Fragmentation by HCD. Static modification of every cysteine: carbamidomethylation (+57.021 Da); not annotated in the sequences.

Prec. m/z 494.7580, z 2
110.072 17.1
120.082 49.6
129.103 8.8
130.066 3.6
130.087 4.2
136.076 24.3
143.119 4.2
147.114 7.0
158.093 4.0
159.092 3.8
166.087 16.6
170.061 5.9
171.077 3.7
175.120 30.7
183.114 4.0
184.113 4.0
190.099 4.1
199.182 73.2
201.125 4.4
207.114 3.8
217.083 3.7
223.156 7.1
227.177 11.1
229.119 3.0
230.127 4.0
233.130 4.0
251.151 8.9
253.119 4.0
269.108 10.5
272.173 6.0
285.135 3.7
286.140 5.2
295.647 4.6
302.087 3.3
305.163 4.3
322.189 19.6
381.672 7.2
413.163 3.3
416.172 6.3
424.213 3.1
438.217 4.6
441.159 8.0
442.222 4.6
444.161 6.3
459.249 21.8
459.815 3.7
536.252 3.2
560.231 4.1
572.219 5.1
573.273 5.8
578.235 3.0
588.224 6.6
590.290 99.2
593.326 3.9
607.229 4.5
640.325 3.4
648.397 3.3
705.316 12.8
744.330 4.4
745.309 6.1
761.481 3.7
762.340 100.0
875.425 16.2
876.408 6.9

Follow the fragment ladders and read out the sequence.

The 2+ precursor at m/z 494.7580 corresponds to a neutral mass of 987.501 Da.

Starting from water plus a proton (19.018), the y series reads from the C-terminus:
y1 175.120: +156.102 = R
y2 322.189: +147.069 = F
y3 459.249: +137.060 = H
y4 590.290: +131.041 = M
y5 705.316: +115.026 = D
y6 762.340: +57.024 = G
y7 875.425: +113.085 = L/I
From the last y ion up to MH+: 113.08 = L/I

The matched sequence, LLGDMHFR, has a theoretical mass of 987.496 Da. The steps do not tell L from I, so the letters chosen there are not shown by the ladders.

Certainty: confident, 99%
Assigned peaks:
ion	m/z
imm(H)	110.072
imm(F)	120.082
y1-NH3	158.093
y1	175.120
a2	199.182
b2	227.177
int MH	269.108
int HF	285.135
int LGD	286.140
y4^2+	295.647
y2-NH3	305.163
y2	322.189
y6^2+	381.672
y7^2+	438.217
int GDMH	441.159
y3-NH3	442.222
y3	459.249
y4	590.290
y5	705.316
y6-H2O	744.330
y6-NH3	745.309
y6	762.340
y7	875.425